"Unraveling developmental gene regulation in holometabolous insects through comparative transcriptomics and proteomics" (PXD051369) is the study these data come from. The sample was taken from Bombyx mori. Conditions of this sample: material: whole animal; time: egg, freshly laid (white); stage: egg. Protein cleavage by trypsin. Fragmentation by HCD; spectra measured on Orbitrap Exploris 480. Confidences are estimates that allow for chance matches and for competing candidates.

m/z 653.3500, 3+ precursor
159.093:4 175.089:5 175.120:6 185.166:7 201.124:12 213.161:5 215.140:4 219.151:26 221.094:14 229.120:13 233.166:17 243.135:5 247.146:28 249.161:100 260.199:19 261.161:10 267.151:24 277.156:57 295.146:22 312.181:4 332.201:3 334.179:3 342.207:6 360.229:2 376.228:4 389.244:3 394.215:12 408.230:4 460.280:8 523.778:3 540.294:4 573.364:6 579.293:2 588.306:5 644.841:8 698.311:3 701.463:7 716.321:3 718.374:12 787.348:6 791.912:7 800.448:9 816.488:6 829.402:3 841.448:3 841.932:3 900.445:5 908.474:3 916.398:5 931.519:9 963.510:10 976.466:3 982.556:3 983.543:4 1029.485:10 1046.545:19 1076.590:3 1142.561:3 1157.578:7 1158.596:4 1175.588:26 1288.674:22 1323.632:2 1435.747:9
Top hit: YLVFFLEDDDKLAEIK
Reliability: 0.99
Alternatives: -
Modifications: none; Formula: C93H140N18O28; Mass error: +10.1 ppm; Explained intensity: 76%; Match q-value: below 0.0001; Protein: Tryptophan--tRNA ligase, cytoplasmic (A0A8R1WEP8); Protein positions: 334-349; Species: Bombyx mori; Residues the ladder does not order: Y1-L2, I15-K16
Ion assignments: a2 = 249.161, b2 = 277.156, internal VF = 247.146, y10 = 1175.588, internal VF-28 = 219.151, internal FF-28 = 267.151, internal FF = 295.146, y11 = 1288.674, y2 = 260.199, y9 = 1046.545, internal FL-28 = 233.166, y12^2 = 718.374, internal VFF = 394.215, internal FL = 261.161, y12 = 1435.747, y8 = 931.519, y11^2 = 644.841, y4 = 460.280, y13^2 = 791.912, internal LV-28 = 185.166, y6 = 701.463, y10-18 = 1157.578, y5 = 573.364, y7 = 816.488, internal LE = 243.135, internal LV = 213.161, b3 = 376.228, internal LE-28 = 215.140, internal FFL = 408.230, y14^2 = 841.448, y3 = 389.244, b9 = 1142.561, y9^2 = 523.778, internal LVF = 360.229, y10-18^2 = 579.293